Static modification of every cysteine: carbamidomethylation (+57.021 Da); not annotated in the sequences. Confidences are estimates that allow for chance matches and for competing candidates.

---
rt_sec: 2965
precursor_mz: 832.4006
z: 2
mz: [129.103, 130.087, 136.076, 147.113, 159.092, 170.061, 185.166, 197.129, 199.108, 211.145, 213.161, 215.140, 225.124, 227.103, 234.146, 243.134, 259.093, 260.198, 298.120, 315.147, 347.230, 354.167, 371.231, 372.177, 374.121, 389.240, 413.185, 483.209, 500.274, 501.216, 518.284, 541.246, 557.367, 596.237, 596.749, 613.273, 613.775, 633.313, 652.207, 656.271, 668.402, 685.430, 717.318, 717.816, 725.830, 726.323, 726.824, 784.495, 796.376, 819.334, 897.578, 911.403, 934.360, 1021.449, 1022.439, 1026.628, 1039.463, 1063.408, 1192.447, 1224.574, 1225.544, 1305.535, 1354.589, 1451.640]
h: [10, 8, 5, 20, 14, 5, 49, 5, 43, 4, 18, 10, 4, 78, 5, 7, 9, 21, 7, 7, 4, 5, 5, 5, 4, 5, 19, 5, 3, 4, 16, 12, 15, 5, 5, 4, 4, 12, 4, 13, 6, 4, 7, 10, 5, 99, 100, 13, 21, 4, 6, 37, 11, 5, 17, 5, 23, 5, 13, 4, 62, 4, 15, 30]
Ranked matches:
1. IVPEWQDYDQ[Deamidated]EIK (99%)
Chemical formula: C76H110N16O26
Calculated monoisotopic mass: 1662.7777 Da
Error: +5.4 ppm
Measured neutral mass: 1662.787 Da
Identified fragments:
129.103: y1-H2O
130.087: y1-NH3
136.076: Imm-Y
147.113: y1
159.092: Imm-W
185.166: a2
197.129: internal VP
199.108: internal PE-CO
213.161: b2
215.140: internal EI-CO
225.124: internal EI-H2O
227.103: internal PE
243.134: internal EI
259.093: internal Q[Deamidated]E
260.198: y2
315.147: internal WQ
354.167: internal Q[Deamidated]EI-H2O
371.231: y3-H2O
372.177: internal Q[Deamidated]EI
374.121: internal DQ[Deamidated]E
389.240: y3
413.185: internal PEW
500.274: y4-H2O
518.284: y4
541.246: internal PEWQ
613.273: y9²⁺
613.775: y9²⁺ iso1
633.313: y5
656.271: internal PEWQD
717.318: y11-H2O²⁺
717.816: y11-NH3²⁺
726.323: y11²⁺
726.824: y11²⁺ iso1
796.376: y6
819.334: internal PEWQDY
911.403: y7
1021.449: y8-H2O
1022.439: y8-NH3
1039.463: y8
1225.544: y9
1354.589: y10
1451.640: y11

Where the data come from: Taxonomy: Homo sapiens. Proteins were digested with trypsin. Ion dissociation was performed by HCD.